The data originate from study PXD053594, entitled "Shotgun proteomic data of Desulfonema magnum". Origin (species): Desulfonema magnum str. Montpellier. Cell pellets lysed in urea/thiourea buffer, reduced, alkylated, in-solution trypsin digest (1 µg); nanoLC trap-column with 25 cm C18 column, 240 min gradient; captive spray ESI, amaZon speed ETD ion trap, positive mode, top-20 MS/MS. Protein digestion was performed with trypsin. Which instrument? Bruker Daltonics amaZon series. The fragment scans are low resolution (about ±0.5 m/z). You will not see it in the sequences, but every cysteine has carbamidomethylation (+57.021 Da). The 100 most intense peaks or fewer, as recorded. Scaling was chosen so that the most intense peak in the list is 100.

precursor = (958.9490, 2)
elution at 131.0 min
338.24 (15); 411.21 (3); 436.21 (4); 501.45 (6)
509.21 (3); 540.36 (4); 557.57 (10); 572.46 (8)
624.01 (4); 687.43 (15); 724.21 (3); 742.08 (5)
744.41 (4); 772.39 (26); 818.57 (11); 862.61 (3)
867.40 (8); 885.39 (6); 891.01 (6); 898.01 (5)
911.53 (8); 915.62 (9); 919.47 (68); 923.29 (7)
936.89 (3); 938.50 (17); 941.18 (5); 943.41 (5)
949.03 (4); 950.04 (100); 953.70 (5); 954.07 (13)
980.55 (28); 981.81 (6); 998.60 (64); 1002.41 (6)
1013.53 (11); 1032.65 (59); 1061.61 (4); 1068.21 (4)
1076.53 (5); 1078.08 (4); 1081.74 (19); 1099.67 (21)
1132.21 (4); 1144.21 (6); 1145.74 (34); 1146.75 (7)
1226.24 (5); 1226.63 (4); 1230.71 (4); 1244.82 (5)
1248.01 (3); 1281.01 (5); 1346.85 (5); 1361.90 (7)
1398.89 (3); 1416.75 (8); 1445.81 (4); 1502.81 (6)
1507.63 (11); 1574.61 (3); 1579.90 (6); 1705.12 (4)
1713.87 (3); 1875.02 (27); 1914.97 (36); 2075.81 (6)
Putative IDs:
1. IVDSGSNVLITMDAYYR (confidence 99%)
Chemical formula: C84H133N21O28S
Calculated mass: 1915.9350 Da
Matched intensity: 65%
Bond coverage: 11 of 16
Source protein: Acetate--CoA ligase (acsA1, A0A975BJM0)
Species: Desulfonema magnum
Neutral mass: 1915.883 Da
Stretches of unproven order: I1-S4, S6-N7, Y16-R17
Peak assignments:
m/z 338.24: y2+
m/z 501.45: y3+
m/z 572.46: y4+
m/z 687.43: y5+
m/z 818.57: y6+
m/z 919.47: y7+
m/z 1032.65: y8+
m/z 1145.74: y9+
m/z 1244.82: y10+
m/z 1445.81: y12+
m/z 1502.81: y13+
m/z 772.39: b8+
m/z 885.39: b9+
m/z 998.60: b10+
m/z 1099.67: b11+
m/z 1230.71: b12+
m/z 1416.75: b14+
m/z 1579.90: b15+
m/z 1226.63: y10-H2O+
m/z 867.40: b9-H2O+
m/z 980.55: b10-H2O+
m/z 1081.74: b11-H2O+
m/z 1398.89: b14-H2O+
m/z 744.41: a8+
m/z 950.04: precursor-H2O++
m/z 1146.75: y9+ 13C